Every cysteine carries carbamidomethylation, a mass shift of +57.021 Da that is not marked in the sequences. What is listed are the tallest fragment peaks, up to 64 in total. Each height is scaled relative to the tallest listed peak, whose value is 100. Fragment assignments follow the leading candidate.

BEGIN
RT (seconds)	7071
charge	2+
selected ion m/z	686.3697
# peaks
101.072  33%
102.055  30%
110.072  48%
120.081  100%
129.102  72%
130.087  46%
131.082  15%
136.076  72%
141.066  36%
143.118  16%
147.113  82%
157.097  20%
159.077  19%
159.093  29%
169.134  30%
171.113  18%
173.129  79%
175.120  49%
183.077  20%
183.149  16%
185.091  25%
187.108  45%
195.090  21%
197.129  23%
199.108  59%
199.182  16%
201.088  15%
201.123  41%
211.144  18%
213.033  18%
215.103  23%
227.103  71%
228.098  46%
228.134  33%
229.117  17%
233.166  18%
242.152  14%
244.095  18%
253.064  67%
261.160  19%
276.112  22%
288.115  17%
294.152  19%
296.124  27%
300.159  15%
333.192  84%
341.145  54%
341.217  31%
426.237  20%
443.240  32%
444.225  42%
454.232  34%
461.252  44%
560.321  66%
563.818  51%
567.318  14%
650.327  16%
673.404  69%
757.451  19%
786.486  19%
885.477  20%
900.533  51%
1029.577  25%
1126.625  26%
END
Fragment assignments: immonium Q (101.07), immonium E (102.06), y1-H2O (129.10), y1-NH3 (130.09), a2 (131.08), b2-H2O (141.07), y1 (147.11), b2 (159.08), immonium W (159.09), b3-H2O (228.10), y2 (333.19), internal PEN (341.15), internal NII (341.22), y3-H2O (443.24), y3-NH3 (444.23), internal PENI (454.23), y3 (461.25), y4 (560.32), y9++ (563.82), internal PENII (567.32), y5 (673.40), y6 (786.49), y7 (900.53), y8 (1029.58), y9 (1126.63)
Plausible peptides: {"GTSPENIIVQWK": 0.99}
Modified residues: none; Calculated mass: 1370.7194 Da; Protein: Neuroglian (sax-7, Q53U87); Precursor neutral mass: 1370.725 Da

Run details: The study's record names Caenorhabditis elegans and Homo sapiens. Digested with trypsin. MS/MS on Q Exactive HF, fragmentation by HCD.